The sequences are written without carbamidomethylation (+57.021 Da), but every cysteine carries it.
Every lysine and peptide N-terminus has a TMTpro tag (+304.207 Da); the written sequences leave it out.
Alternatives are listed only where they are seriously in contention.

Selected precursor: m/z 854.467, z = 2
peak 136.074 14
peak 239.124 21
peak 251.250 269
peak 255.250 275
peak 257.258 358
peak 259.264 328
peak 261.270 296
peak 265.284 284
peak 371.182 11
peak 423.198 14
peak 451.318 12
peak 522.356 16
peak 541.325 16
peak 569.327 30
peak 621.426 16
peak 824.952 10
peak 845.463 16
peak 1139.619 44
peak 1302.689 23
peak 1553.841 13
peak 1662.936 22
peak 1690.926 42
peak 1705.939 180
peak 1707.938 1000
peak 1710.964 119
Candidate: TYPNCFVAK
Probability: 90%
Intensity explained: 35%
Backbone bonds with an ion: 5 of 8
Measured neutral mass: 1706.919 Da
Order taken from the database: P3-F6
Fragment matches: 1707.938 -> p; 1139.619 -> y7; 569.327 -> b2; 1302.689 -> y8; 845.463 -> p-H2O²⁺; 522.356 -> y2; 621.426 -> y3; 541.325 -> a2; 136.074 -> immonium Y; 451.318 -> y1

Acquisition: Organism(s): Cricetulus griseus. Recorded for this sample: run type: fraction series; strain: CHO-K1 GS; material: cells; extract: tryptic peptides, high pH reversed-phase fraction; fraction: fraction 4. Digestion protease: trypsin. Instrument = timsTOF Pro.